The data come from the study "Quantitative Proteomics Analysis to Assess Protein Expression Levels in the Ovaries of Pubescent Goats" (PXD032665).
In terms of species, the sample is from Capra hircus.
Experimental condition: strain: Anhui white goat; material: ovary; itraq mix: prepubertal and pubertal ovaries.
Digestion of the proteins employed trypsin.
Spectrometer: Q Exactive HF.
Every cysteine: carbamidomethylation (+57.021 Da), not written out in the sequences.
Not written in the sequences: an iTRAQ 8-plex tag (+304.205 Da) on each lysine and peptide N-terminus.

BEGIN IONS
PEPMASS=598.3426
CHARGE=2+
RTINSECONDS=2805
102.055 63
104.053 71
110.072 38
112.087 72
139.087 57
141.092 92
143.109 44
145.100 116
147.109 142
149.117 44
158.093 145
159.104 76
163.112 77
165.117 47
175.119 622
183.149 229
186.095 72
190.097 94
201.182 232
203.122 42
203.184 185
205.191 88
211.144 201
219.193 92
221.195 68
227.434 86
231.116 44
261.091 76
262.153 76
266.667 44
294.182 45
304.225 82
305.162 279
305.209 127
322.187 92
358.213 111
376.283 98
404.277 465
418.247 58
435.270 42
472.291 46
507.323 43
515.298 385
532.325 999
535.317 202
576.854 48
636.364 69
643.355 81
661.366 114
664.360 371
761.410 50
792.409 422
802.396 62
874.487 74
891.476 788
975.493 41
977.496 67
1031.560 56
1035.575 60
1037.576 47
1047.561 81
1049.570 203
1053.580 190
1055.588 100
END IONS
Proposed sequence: VMEPLFR (99%)
Mods: only the fixed ones
Formula: C48[13C]7H90N13[15N]O13S
Theoretical neutral mass: 1194.6738 Da
Precursor error: -2.6 ppm
Bonds covered: 6 of 6
Marked peaks: {"102.06": "immonium E", "104.05": "immonium M", "112.09": "immonium R-NH3", "158.09": "y1-NH3", "175.12": "y1", "183.15": "int(PL-CO)", "211.14": "int(PL)", "261.09": "int(ME)", "266.67": "y4(2+)", "305.16": "y2-NH3", "305.21": "cleaved tag", "322.19": "y2", "358.21": "int(PLF)", "376.28": "a1", "404.28": "b1", "418.25": "y3-NH3", "435.27": "y3", "507.32": "a2", "515.30": "y4-NH3", "532.33": "y4", "535.32": "b2", "636.36": "a3", "643.36": "y5-H2O", "661.37": "y5", "664.36": "b3", "761.41": "b4", "792.41": "y6", "874.49": "b5"}